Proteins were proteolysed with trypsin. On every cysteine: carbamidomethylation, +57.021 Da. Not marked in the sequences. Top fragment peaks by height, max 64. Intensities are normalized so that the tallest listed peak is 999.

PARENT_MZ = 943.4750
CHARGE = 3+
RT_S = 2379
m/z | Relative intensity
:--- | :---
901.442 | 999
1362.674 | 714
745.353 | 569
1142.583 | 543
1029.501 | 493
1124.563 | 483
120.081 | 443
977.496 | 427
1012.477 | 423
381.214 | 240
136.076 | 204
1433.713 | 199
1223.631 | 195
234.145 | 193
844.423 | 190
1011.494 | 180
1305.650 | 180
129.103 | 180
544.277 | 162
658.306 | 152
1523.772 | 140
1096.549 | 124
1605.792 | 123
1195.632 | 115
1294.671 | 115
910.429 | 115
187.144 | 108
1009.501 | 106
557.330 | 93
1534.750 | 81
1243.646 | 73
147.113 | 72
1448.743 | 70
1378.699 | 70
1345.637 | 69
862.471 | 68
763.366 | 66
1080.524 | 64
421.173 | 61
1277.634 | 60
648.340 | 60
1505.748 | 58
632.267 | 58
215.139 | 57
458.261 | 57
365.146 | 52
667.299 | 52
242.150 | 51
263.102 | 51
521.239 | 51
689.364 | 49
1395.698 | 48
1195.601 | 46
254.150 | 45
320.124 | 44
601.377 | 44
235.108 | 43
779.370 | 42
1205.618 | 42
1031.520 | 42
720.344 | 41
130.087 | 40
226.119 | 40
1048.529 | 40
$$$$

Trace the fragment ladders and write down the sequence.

Precursor neutral mass is 2827.403 Da (m/z 943.4750, charge state 3+).

We read the y series from the C-terminus, starting from water plus a proton (19.018):
y1 147.113: +128.095 = K
y2 234.145: +87.032 = S
y3 381.214: +147.069 = F
y4 544.277: +163.063 = Y
y6 745.353: +201.076 = a gap consistent with N + S
y7 844.423: +99.070 = V
y8 901.442: +57.019 = G
y9 1029.501: +128.059 = Q
y10 1142.583: +113.082 = L/I
y11 1305.650: +163.067 = Y
y12 1362.674: +57.024 = G
y13 1433.713: +71.039 = A
y14 1534.750: +101.037 = T
y15 1605.792: +71.042 = A
MH+ exceeds the last y ion by 1222.62, corresponding to a gap, left open

The b ions, taken from the N-terminus, build up from a proton (1.007):
b2 215.139: +214.132 = a gap consistent with L/I + T
b4 458.261: +243.122 = a gap consistent with D + K, or R + S
b5 557.330: +99.069 = V
b ion 862.471: +305.141 = a gap, left open
b ion 977.496: +115.025 = D
b ion 1124.563: +147.067 = F
b ion 1223.631: +99.068 = V
b ion 1294.671: +71.040 = A
b ion 1523.772: +229.101 = a gap consistent with Q + T

Sequence with mass gaps: [gap 214.132][gap 243.122]V[gap 305.141]DFVATAGYLQGV[gap 201.076]YFSK. Mass does not tell L from I, so L stands for either.

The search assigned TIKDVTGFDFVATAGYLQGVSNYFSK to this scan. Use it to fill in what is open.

214.132 Da is TI, whose residues add up to 214.132.
243.122 Da is KD, whose residues add up to 243.122.
305.141 Da is TGF, whose residues add up to 305.138.
201.076 Da is SN, whose residues add up to 201.075.
The whole peptide comes to 2827.407 Da, against 2827.403 measured.

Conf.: 99%
Peak labels:
y(1) 147.113
y(2) 234.145
y(3) 381.214
y(4) 544.277
y(6) 745.353
y(7) 844.423
y(8) 901.442
y(9) 1029.501
y(10) 1142.583
y(11) 1305.650
y(12) 1362.674
y(13) 1433.713
y(14) 1534.750
y(15) 1605.792
b(2) 215.139
b(4) 458.261
b(5) 557.330
b(8) 862.471
b(9) 977.496
b(10) 1124.563
b(11) 1223.631
b(12) 1294.671
b(15) 1523.772
y(1)-H2O 129.103
y(1)-NH3 130.087
y(9)-H2O 1011.494
y(9)-NH3 1012.477
y(12)-NH3 1345.637
b(11)-H2O 1205.618
b(12)-NH3 1277.634
b(13)-NH3 1378.699
b(14)-H2O 1448.743
a(2) 187.144
a(11) 1195.632
int FS 235.108
int LQ 242.150
int FD 263.102
int GFD 320.124
int SNY 365.146
int TGFD 421.173
imm(F) 120.081
imm(Y) 136.076